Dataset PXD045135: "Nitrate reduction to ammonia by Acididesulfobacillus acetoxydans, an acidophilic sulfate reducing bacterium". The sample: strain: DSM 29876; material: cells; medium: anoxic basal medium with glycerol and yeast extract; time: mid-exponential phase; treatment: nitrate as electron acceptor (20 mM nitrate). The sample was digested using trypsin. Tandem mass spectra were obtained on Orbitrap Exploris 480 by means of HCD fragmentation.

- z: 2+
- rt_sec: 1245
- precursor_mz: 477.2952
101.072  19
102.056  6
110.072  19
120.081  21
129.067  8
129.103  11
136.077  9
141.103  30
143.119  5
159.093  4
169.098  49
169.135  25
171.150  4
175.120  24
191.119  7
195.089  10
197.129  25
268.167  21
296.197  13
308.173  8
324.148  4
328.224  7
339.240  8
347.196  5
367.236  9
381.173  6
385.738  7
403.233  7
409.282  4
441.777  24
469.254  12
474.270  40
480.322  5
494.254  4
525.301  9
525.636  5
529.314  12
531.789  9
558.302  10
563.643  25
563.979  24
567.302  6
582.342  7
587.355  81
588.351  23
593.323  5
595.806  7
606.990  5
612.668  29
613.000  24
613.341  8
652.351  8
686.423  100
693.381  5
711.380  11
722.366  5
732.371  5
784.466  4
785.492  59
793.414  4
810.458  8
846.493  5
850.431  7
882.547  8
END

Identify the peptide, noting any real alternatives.
* APVVLAIDR | very high, 99%

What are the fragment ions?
{"y1": 175.120, "y3": 403.233, "y4": 474.270, "y5": 587.355, "y6": 686.423, "y7": 785.492, "y8": 882.547, "y8++": 441.777, "b2": 169.098, "b3": 268.167, "b4": 367.236, "b5": 480.322, "a2": 141.103, "a4": 339.240, "internal PV-CO": 169.135, "internal PV": 197.129, "internal PVV": 296.197, "internal PVVL": 409.282}
Apparently also in the isolation window: GALGHWVEIANHK/3 at m/z 477.92, with b2 129.067, y4 469.254, y5 582.342, y6 711.380, b8 850.431